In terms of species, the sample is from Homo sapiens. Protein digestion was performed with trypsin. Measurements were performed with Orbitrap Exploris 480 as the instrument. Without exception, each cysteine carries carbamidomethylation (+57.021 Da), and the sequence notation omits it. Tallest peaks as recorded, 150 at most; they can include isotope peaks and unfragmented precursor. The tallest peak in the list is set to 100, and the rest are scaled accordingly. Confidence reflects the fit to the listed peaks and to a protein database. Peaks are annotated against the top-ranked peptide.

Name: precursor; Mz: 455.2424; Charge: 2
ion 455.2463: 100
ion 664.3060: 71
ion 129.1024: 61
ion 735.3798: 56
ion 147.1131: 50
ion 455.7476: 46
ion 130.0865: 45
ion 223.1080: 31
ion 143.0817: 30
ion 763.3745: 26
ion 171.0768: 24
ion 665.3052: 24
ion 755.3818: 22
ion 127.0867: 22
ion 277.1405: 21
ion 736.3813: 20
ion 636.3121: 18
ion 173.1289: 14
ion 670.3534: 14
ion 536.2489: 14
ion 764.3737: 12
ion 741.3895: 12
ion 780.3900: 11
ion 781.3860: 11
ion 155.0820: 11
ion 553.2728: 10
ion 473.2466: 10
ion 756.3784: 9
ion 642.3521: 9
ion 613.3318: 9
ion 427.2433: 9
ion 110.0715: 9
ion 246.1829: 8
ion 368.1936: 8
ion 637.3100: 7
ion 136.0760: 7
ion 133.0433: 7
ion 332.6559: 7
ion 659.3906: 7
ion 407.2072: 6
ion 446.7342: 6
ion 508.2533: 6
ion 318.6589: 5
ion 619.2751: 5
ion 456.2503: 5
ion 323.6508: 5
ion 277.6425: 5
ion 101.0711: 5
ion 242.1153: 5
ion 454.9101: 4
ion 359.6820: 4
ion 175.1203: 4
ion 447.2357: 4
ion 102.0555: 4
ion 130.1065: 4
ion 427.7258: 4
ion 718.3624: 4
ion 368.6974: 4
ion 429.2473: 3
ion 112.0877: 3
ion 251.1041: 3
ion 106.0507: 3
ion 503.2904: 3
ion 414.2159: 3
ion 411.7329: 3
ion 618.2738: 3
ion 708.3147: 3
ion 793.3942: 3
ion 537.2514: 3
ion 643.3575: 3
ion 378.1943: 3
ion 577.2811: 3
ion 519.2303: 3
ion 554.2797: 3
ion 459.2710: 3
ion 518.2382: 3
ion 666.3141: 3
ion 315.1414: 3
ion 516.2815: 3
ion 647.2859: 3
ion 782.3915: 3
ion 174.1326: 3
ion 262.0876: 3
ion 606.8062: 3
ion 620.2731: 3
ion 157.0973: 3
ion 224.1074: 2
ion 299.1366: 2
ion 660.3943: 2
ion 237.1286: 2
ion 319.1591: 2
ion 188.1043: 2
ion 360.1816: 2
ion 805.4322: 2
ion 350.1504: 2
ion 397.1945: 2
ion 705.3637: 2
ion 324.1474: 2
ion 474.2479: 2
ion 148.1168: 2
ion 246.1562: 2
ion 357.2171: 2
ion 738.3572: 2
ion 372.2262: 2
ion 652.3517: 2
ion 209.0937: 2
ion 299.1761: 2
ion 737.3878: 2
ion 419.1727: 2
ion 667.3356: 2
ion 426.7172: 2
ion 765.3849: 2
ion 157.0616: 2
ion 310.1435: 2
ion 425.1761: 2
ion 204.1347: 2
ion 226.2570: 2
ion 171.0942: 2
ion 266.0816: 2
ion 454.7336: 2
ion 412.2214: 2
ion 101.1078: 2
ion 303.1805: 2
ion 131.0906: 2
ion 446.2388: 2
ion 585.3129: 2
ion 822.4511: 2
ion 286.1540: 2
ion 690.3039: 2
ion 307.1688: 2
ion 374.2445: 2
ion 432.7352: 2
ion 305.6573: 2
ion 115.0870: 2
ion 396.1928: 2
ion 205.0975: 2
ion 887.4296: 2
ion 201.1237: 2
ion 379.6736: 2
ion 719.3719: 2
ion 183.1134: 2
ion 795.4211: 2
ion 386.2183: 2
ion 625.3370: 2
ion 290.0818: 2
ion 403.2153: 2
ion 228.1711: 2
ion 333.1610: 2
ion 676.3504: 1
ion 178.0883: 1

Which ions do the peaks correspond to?
- 455.2463: precursor++
- 664.3060: b5
- 129.1024: y1-H2O
- 735.3798: a6
- 147.1131: y1
- 455.7476: precursor++ isotope
- 130.0865: y1-NH3
- 223.1080: a2
- 763.3745: b6
- 665.3052: b5 isotope
- 736.3813: a6 isotope
- 636.3121: a5
- 536.2489: b4
- 764.3737: b6 isotope
- 642.3521: y5-NH3
- 246.1829: y2
- 637.3100: a5 isotope
- 136.0760: imm. Y
- 332.6559: b5++
- 659.3906: y5
- 407.2072: b3
- 446.7342: precursor-NH3++
- 508.2533: a4
- 456.2503: precursor++ 2nd isotope
- 323.6508: b5-H2O++
- 101.0711: imm. Q
- 447.2357: precursor-NH3++ isotope
- 102.0555: imm. E
- 130.1065: y1-H2O isotope
- 112.0877: imm. R-NH3
- 251.1041: b2
- 503.2904: y4
- 411.7329: y6++
- 537.2514: b4 isotope
- 643.3575: y5-NH3 isotope
- 519.2303: b4-NH3
- 518.2382: b4-H2O
- 666.3141: b5 2nd isotope
- 647.2859: b5-NH3
- 660.3943: y5 isotope
- 805.4322: y6-NH3
- 324.1474: b5-NH3++
- 148.1168: y1 isotope
- 357.2171: y3-NH3
- 737.3878: a6 2nd isotope
- 101.1078: imm. K
- 131.0906: y1-NH3 isotope
- 446.2388: precursor-H2O++
- 822.4511: y6
- 374.2445: y3
- 403.2153: y6-NH3++
- 228.1711: y2-H2O
- 333.1610: b5++ isotope

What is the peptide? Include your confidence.
1. SYREQVK (prob. 99%)